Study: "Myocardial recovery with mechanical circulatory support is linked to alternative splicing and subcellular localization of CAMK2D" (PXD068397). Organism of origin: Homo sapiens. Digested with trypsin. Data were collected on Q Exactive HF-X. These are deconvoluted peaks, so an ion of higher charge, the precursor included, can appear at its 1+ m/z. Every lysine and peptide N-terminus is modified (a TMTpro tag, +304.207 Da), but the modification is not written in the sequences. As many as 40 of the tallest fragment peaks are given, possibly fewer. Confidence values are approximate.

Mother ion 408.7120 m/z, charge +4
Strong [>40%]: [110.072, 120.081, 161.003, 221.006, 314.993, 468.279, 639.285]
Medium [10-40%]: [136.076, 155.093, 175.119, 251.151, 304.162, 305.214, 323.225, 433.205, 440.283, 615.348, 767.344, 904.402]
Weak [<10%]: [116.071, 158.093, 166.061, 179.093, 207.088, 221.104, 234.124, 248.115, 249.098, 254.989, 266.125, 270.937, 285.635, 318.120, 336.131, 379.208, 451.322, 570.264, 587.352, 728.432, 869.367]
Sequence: YFLHQS[-18.0106]HEER (confidence 90%)
Modified residues: dehydration on S6
Intensity explained: 61%
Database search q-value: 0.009
Protein: Ferritin heavy chain (FTH1, P02794)
Organism: Homo sapiens
Assigned peaks: 175.119 = y1+; 304.162 = y2+; 433.205 = y3+; 570.264 = y4+; 285.635 = y4++; 639.285 = y5+; 767.344 = y6+; 904.402 = y7+; 468.279 = b1+; 615.348 = b2+; 728.432 = b3+; 158.093 = y1-NH3+; 440.283 = a1+; 587.352 = a2+; 179.093 = internal-S[-18.0106]H-CO; 207.088 = internal-S[-18.0106]H; 251.151 = internal-LH; 266.125 = internal-HQ; 318.120 = internal-S[-18.0106]HE-H2O; 336.131 = internal-S[-18.0106]HE; 379.208 = internal-LHQ; 110.072 = imm H; 120.081 = imm F; 136.076 = imm Y; 305.214 = whole tag